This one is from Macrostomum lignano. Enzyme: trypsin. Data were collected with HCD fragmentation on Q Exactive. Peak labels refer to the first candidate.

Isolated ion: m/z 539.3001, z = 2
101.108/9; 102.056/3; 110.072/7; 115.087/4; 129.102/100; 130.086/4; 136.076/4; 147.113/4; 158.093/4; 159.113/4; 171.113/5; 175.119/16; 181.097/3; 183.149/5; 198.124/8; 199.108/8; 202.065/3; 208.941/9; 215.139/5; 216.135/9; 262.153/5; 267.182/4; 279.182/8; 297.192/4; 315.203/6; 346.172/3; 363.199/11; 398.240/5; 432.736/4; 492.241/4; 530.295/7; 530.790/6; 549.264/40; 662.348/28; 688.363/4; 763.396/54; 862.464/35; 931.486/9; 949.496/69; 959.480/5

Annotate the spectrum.
| m/z | ion |
|---|---|
| 175.12 | y1 +R |
| 262.15 | y2 +S |
| 363.20 | y3 +T |
| 492.24 | y4 +E |
| 549.26 | y5 +G |
| 662.35 | y6 +L |
| 763.40 | y7 +T |
| 862.46 | y8 +V |
| 949.50 | y9 +S |
| 216.14 | b2 +KS |
| 315.20 | b3 +V |
| 158.09 | y1-17 |
| 346.17 | y3-17 |
| 931.49 | y9-18 |
| 198.12 | b2-18 |
| 199.11 | b2-17 |
| 297.19 | b3-18 |
| 398.24 | b4-18 |
| 101.11 | a1 |
| 530.30 | precursor-18^2+ |
| 530.79 | precursor-17^2+ |
| 171.11 | int LG |
| 215.14 | int TL |
| 102.06 | imm E |

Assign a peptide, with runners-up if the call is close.
KSVTLGETSR
Match confidence: confident, 99%

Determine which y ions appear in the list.
y1, y2, y3, y4, y5, y6, y7, y8 and y9.